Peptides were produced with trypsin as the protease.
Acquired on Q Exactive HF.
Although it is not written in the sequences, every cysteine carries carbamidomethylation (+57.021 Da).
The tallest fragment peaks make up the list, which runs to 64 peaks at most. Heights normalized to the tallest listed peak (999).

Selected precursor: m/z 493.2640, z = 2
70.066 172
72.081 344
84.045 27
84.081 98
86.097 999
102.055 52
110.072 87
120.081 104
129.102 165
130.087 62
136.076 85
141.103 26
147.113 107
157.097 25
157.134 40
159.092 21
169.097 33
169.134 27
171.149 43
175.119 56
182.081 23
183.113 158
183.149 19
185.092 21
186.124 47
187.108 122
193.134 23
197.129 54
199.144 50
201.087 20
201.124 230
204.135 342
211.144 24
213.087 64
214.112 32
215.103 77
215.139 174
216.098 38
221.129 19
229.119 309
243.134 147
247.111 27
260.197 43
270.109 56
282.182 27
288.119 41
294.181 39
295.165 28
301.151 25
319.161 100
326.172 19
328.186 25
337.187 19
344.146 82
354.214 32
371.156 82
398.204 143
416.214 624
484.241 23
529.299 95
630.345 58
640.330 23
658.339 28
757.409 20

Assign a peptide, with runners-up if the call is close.
LDVEIPDGK (99%)

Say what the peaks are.
y1 +K: 147.11
y2 +G: 204.14
y3 +D: 319.16
y4 +P: 416.21
y5 +I: 529.30
y6 +E: 658.34
y7 +V: 757.41
b2 +LD: 229.12
b3 +V: 328.19
y1-H2O: 129.10
y1-NH3: 130.09
y2-H2O: 186.12
y2-NH3: 187.11
y3-H2O: 301.15
y4-H2O: 398.20
y6-H2O: 640.33
a2: 201.12
int(IP-CO): 183.15
int(PD-CO): 185.09
int(IP): 211.14
int(PD): 213.09
int(DV): 215.10
int(EI-CO): 215.14
int(EI): 243.13
int(PDG): 270.11
int(IPD): 326.17
int(DVE): 344.15
immonium P: 70.07
immonium V: 72.08
immonium E-H2O: 84.05
immonium K-NH3: 84.08
immonium L/I: 86.10
immonium E: 102.06

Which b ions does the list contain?
b2 and b3.

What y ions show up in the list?
y1, y2, y3, y4, y5, y6 and y7.

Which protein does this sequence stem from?
ABC transporter ATP-binding protein (G0Z31_00925, A0AAP7EL89), residues 22 to 30; it is shared, with other genes numbering 3.